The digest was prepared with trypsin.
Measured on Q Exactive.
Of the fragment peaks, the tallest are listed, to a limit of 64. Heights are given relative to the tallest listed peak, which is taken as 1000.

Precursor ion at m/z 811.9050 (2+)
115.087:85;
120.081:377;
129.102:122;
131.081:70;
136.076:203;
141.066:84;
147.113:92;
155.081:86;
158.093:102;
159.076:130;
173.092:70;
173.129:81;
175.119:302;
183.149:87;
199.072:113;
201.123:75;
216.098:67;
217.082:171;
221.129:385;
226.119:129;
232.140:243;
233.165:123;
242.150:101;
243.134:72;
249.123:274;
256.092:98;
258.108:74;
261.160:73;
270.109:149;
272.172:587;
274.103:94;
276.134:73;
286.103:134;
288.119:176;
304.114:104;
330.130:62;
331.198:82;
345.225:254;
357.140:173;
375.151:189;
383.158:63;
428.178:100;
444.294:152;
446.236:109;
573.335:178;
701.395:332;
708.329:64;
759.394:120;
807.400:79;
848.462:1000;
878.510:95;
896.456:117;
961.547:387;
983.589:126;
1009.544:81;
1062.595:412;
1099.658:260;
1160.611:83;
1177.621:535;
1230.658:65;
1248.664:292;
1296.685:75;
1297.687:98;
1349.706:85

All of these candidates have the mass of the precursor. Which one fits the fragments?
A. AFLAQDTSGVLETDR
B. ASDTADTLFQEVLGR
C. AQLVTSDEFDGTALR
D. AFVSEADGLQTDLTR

B. In terms of matched b and y ions, the counts are 1 for A, 15 for B, 1 for C and 1 for D.

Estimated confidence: firm
Annotation:
imm. F 120.081
a2 131.081
b2-18 141.066
int TA-18 155.081
y1-17 158.093
b2 159.076
int TA 173.092
y1 175.119
int DT-18 199.072
int DT 217.082
y2 232.140
int LF-28 233.165
b3-18 256.092
int QE 258.108
int LF 261.160
int DTA-18 270.109
b3 274.103
int FQ 276.134
int SDT-18 286.103
int DTA 288.119
int SDT 304.114
y3 345.225
b4-18 357.140
b4 375.151
b5-18 428.178
y4 444.294
y5 573.335
y6 701.395
y7 848.462
y8 961.547
y9 1062.595
y10 1177.621
y11-18 1230.658
y11 1248.664
y12 1349.706